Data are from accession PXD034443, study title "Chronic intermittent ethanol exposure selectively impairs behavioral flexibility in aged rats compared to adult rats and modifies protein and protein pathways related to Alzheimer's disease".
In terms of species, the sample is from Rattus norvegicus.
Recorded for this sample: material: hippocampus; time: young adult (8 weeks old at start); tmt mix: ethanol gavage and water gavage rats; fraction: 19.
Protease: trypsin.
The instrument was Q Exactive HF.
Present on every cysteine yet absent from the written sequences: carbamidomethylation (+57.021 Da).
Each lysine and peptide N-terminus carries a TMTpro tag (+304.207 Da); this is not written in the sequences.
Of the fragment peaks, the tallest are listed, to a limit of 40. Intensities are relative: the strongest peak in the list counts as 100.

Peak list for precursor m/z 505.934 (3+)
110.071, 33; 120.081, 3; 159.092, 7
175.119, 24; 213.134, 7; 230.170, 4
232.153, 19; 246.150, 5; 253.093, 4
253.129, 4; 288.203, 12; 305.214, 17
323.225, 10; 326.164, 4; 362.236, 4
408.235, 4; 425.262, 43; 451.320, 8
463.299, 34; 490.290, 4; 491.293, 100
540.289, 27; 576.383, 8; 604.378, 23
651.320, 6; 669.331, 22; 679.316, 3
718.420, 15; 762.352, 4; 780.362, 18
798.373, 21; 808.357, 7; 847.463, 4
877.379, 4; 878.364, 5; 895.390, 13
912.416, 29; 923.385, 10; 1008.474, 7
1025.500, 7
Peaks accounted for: 110.071: imm H | 159.092: imm W | 175.119: y1 | 213.134: y3++ | 253.093: int DH | 288.203: y2 | 305.214: cleaved tag | 326.164: y5-H2O++ | 408.235: y3-NH3 | 425.262: y3 | 463.299: a1 | 491.293: b1 | 540.289: y4 | 576.383: a2 | 604.378: b2 | 651.320: y5-H2O | 669.331: y5 | 718.420: b3 | 780.362: y6-H2O | 798.373: y6 | 847.463: b4 | 895.390: y7-NH3 | 912.416: y7 | 1008.474: y8-NH3 | 1025.500: y8
Proposed peptide: WINEEDHLR - 99%
Mods: only the fixed ones
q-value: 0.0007
Source protein: Creatine kinase B-type (Ckb, P07335)
Species: Rattus norvegicus
Measured neutral mass: 1514.780 Da
Residues the ladder does not order: none